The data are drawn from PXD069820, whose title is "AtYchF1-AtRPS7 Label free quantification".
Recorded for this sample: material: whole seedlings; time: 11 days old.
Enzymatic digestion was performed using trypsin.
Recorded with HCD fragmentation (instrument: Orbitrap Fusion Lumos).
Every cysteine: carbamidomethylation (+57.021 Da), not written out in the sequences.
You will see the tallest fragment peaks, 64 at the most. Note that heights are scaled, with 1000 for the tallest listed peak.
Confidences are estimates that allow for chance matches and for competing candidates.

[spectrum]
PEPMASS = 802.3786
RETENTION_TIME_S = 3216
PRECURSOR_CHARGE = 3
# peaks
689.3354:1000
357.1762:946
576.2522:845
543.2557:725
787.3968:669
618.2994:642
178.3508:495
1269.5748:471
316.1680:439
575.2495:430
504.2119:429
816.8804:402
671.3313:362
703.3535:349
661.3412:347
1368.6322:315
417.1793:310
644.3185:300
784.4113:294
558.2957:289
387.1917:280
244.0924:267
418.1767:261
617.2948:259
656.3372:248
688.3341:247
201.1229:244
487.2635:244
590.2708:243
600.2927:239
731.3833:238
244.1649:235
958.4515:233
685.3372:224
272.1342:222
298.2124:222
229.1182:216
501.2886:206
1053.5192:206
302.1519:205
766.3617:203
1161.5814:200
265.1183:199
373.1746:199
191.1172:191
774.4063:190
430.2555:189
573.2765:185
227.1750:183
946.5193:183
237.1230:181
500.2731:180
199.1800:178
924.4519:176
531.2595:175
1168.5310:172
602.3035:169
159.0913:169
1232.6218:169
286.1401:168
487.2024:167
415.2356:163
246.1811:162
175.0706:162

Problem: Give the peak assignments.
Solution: {"246.18": "y2", "787.40": "y6", "924.45": "y7", "1053.52": "y8", "1168.53": "y9", "1269.57": "y10", "1368.63": "y11", "766.36": "y12^2", "816.88": "y13^2", "175.07": "b2", "576.25": "y9-NH3^2", "159.09": "imm(W)"}

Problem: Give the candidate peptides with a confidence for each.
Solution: SSDQELLTYVTDEHPEWEVK
Estimated probability: 99%

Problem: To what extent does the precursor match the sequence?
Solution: The error is +2.9 ppm, given a calculated m/z of 802.3763.

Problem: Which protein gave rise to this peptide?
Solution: 26S proteasome non-ATPase regulatory subunit 8 homolog A (RPN12A, Q9SGW3), residues 210 to 229 (not unique: other genes encoding it, 1).

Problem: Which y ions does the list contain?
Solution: y2, y6, y7, y8, y9, y10, y11, y12 and y13.